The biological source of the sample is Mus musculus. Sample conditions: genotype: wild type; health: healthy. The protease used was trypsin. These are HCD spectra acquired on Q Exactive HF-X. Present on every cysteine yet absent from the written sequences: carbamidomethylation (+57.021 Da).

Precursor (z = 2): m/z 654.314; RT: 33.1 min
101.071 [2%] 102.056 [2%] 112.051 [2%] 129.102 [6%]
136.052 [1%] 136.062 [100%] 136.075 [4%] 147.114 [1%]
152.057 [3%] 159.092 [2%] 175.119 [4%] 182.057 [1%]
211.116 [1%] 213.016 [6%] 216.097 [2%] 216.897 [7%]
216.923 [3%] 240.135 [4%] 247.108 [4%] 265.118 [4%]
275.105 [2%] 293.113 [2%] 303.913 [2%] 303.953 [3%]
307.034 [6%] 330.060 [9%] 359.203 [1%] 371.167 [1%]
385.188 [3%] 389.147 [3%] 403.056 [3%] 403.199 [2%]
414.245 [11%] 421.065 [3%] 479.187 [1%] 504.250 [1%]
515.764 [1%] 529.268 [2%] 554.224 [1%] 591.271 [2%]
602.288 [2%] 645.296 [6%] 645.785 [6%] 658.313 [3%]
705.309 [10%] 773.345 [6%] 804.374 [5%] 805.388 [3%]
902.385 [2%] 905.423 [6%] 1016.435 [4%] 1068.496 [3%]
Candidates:
- (-17.03)-QKYTVNQCQR	secure
PTMs: cyclisation to pyroglutamate on the N-terminus
Chemical formula: C54H86N18O18S
Share of listed intensity explained: 19%
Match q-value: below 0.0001
Protein: Ceruloplasmin (Cp, Q61147)
Position in protein: 706-715
Identified fragments: 175.12 y1 | 591.27 y4 | 705.31 y5 | 804.37 y6 | 905.42 y7 | 1068.50 y8 | 240.14 b2 | 403.20 b3 | 504.25 b4 | 385.19 b3-H2O | 645.30 p-H2O++ | 101.07 immonium Q | 136.08 immonium Y
Probable second peptide in the scan: EYNEDEDPAAR (2+), giving 293.11 b2 | 414.25 y4 | 658.31 y6 | 773.35 y7 | 902.39 y8 | 1016.44 y9